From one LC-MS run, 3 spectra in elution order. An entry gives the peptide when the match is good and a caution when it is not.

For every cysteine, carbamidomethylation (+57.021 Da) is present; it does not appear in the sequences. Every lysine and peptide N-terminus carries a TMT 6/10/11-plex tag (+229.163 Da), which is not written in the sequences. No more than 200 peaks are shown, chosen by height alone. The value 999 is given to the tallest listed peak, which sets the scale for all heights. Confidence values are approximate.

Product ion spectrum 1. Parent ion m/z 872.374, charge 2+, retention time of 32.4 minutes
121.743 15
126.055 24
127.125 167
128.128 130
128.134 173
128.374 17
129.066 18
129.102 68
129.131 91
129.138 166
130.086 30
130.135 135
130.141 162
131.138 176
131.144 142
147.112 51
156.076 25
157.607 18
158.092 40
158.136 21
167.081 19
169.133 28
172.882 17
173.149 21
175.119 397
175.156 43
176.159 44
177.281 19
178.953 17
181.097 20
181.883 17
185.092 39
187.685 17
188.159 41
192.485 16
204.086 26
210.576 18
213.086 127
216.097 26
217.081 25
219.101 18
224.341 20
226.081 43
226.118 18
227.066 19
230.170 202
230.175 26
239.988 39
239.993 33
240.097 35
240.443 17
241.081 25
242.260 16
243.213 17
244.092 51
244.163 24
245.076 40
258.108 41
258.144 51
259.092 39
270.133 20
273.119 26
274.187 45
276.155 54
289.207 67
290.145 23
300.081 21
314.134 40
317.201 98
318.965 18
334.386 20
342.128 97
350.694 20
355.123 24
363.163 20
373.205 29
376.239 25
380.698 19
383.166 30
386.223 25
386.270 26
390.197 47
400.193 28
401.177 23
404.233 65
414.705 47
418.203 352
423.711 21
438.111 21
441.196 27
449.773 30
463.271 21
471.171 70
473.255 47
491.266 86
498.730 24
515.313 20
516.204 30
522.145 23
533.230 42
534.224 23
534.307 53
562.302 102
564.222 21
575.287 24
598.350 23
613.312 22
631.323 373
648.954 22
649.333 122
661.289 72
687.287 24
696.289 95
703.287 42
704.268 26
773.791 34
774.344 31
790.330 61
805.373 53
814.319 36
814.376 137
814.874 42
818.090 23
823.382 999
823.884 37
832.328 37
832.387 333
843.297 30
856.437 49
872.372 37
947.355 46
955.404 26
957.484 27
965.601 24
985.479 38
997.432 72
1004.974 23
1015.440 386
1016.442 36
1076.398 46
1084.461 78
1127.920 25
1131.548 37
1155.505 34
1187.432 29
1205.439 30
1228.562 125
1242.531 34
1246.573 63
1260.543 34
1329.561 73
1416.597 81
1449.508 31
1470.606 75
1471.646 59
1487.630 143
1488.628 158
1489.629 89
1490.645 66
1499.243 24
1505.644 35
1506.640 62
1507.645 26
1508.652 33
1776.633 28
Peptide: SSSAS[+79.9663]PQEQDQDR (very strong, 99%)
Protein match: DNA-directed RNA polymerase, mitochondrial (POLRMT, O00411)
Organism: Homo sapiens
Labelled peaks: {"127.125": "reporter ion", "128.128": "reporter ion", "128.134": "reporter ion", "129.131": "reporter ion", "129.138": "reporter ion", "130.135": "reporter ion", "130.141": "reporter ion", "131.138": "reporter ion", "131.144": "reporter ion", "158.092": "y1-NH3", "175.119": "y1", "216.097": "internal QD-CO", "226.118": "internal PQ", "230.170": "intact tag", "240.097": "internal QE-H2O", "244.092": "internal QD", "258.108": "internal QE", "273.119": "y2-NH3", "289.207": "a1", "290.145": "y2", "317.201": "b1", "376.239": "a2", "386.223": "b2-H2O", "400.193": "y3-H2O", "401.177": "y3-NH3", "404.233": "b2", "418.203": "y3", "463.271": "a3", "473.255": "b3-H2O", "491.266": "b3", "516.204": "y4-NH3", "533.230": "y4", "534.307": "a4", "562.302": "b4", "631.323": "b5-H3PO4", "661.289": "y5", "790.330": "y6", "823.382": "precursor-H3PO4++", "823.884": "precursor-H3PO4++ 13C", "856.437": "b7-H3PO4", "872.372": "precursor++", "985.479": "b8-H3PO4", "997.432": "y8-H2O", "1015.440": "y8", "1016.442": "y8 13C", "1084.461": "y9-H3PO4", "1155.505": "y10-H3PO4", "1228.562": "b10-H3PO4", "1242.531": "y11-H3PO4", "1329.561": "y12-H3PO4", "1471.646": "b12-H3PO4"}

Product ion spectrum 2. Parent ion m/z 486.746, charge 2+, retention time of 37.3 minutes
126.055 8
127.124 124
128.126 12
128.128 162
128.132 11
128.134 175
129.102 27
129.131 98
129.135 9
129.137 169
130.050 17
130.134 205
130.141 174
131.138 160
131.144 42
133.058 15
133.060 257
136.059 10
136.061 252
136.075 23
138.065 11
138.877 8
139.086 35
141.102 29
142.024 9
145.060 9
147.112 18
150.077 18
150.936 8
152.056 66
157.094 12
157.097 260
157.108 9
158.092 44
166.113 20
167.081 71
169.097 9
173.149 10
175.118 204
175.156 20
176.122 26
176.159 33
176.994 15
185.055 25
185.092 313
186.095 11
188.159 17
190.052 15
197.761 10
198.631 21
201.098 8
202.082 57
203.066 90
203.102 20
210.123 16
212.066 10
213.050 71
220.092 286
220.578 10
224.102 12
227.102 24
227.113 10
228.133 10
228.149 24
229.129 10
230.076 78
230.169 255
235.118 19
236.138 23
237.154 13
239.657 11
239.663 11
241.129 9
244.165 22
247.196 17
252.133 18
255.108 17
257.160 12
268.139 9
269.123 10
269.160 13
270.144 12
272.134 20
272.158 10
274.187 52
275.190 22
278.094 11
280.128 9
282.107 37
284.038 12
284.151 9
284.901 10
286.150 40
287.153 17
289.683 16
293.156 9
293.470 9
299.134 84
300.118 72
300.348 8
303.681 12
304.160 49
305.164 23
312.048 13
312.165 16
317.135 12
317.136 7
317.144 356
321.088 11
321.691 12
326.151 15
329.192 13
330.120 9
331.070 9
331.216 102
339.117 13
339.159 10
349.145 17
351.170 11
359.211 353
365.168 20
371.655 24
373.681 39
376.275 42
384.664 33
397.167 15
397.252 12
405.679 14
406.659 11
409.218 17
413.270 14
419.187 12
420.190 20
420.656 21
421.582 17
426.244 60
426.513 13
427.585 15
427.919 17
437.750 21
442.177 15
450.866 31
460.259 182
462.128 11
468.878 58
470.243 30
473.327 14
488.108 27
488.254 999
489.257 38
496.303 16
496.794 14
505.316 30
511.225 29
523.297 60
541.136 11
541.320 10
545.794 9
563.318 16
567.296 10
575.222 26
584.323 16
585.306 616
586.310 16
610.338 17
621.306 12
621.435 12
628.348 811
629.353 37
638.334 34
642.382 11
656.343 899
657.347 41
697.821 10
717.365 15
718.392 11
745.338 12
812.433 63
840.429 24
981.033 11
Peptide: EEPAPSN (strong, 95%)
Protein match: Cell cycle and apoptosis regulator protein 2 (CCAR2, Q8N163)
Organism: Homo sapiens
Labelled peaks: {"127.124": "reporter ion", "128.126": "reporter ion", "128.128": "reporter ion", "128.132": "reporter ion", "128.134": "reporter ion", "129.131": "reporter ion", "129.135": "reporter ion", "129.137": "reporter ion", "130.134": "reporter ion", "130.141": "reporter ion", "131.138": "reporter ion", "131.144": "reporter ion", "133.060": "y1", "141.102": "internal PA-CO", "157.097": "internal PS-CO", "167.081": "internal PS-H2O", "169.097": "internal PA", "185.092": "internal PS", "186.095": "internal PS 13C", "202.082": "y2-H2O", "203.066": "y2-NH3", "220.092": "y2", "227.102": "internal EP", "230.169": "intact tag", "299.134": "y3-H2O", "300.118": "y3-NH3", "317.144": "y3", "331.216": "a1", "359.211": "b1", "460.259": "a2", "470.243": "b2-H2O", "567.296": "b3-H2O", "585.306": "b3", "586.310": "b3 13C", "628.348": "a4", "629.353": "a4 13C", "638.334": "b4-H2O", "656.343": "b4", "657.347": "b4 13C", "812.433": "a6", "840.429": "b6"}

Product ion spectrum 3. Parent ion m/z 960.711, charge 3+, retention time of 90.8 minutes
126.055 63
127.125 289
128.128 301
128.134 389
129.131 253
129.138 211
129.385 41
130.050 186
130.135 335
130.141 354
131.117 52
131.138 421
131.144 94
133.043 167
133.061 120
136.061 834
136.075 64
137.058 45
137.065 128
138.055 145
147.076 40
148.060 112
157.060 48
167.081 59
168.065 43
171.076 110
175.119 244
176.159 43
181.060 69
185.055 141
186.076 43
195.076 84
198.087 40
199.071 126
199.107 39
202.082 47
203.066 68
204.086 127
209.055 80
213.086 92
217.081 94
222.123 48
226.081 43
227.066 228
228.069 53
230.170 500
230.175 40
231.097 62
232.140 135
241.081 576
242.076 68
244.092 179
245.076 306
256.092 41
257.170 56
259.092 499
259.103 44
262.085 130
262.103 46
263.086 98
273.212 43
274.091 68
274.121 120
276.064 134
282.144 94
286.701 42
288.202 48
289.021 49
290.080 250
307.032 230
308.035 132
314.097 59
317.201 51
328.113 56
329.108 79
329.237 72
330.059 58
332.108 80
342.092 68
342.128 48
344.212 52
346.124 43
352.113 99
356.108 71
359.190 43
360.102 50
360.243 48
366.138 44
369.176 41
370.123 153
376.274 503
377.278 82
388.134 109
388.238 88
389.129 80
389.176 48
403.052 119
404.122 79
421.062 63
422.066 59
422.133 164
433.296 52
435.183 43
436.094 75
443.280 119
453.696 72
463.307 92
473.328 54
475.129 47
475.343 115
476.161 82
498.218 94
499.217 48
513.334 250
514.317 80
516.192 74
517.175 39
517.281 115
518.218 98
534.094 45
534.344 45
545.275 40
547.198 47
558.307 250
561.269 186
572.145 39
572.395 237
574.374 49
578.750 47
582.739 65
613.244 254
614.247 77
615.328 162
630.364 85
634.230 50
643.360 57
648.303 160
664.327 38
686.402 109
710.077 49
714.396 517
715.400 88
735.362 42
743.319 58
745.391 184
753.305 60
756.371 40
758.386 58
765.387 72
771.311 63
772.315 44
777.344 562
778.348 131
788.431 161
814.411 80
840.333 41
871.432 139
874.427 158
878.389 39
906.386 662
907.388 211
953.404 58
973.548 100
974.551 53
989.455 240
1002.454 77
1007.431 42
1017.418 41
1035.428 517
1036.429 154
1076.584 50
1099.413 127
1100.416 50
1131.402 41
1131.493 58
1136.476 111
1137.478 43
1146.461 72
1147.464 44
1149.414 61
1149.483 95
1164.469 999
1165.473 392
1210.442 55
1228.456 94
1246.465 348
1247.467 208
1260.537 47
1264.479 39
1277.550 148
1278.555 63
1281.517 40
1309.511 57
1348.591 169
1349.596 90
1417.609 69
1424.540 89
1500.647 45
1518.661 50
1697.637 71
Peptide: SEDSEEEELASTPPSSEDSASGS[+79.9663]DE (very weak, 20%) or SEDSEEEELAST[+79.9663]PPSSEDSASGSDE (very weak, 15%) or SEDSEEEELASTPPSSEDS[+79.9663]ASGSDE (very weak, 15%) or SEDSEEEELASTPPS[+79.9663]SEDSASGSDE (very weak, 15%)
Labelled peaks (best match): {"127.125": "reporter ion", "128.128": "reporter ion", "128.134": "reporter ion", "129.131": "reporter ion", "129.138": "reporter ion", "130.050": "y1-H2O", "130.135": "reporter ion", "130.141": "reporter ion", "131.138": "reporter ion", "131.144": "reporter ion", "148.060": "y1", "230.170": "intact tag", "245.076": "y2-H2O", "282.144": "internal PPS", "317.201": "b1", "328.113": "internal SEE-H2O", "332.108": "y3-H3PO4", "346.124": "internal SEE", "369.176": "internal PPSS", "370.123": "internal EEE-H2O", "388.134": "internal EEE", "389.129": "y4-H3PO4", "476.161": "y5-H3PO4", "498.218": "internal PPSSE", "499.217": "internal PPSSE 13C", "516.192": "internal PSSED", "517.175": "internal EEEE", "547.198": "y6-H3PO4", "561.269": "b3", "613.244": "internal PPSSED", "614.247": "internal PPSSED 13C", "634.230": "y7-H3PO4", "648.303": "b4", "777.344": "b5", "778.348": "b5 13C", "878.389": "a6", "906.386": "b6", "907.388": "b6 13C", "1007.431": "a7", "1017.418": "b7-H2O", "1035.428": "b7", "1036.429": "b7 13C", "1136.476": "a8", "1137.478": "a8 13C", "1146.461": "b8-H2O", "1147.464": "b8-H2O 13C", "1149.414": "y12-H3PO4", "1164.469": "b8", "1165.473": "b8 13C", "1246.465": "y13-H3PO4", "1247.467": "y13-H3PO4 13C", "1277.550": "b9", "1278.555": "b9 13C", "1348.591": "b10", "1349.596": "b10 13C", "1417.609": "b11-H2O", "1518.661": "b12-H2O"}

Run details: Species: Homo sapiens. The study compares the proteome and phosphoproteome of the K562 chronic myeloid leukemia cell line with an imatinib-resistant derivative (ImR), cultured with or without imatinib, to find mediators of tyrosine kinase inhibitor resistance. Further TMT plexes compare ImR cells with LIN28A shRNA knockdown against scrambled control, and K562 cells overexpressing LIN28A against empty vector. Each run is a high-pH fraction of one multiplexed TMT-11plex pool, so conditions are mixed within each run. The sample: material: cells; medium: IMDM with GlutaMAX and 10% fetal bovine serum; extract: pSer/pThr phosphopeptides (Ti4+-IMAC). Protease used: trypsin. How were the spectra acquired? On Q Exactive Plus, using HCD.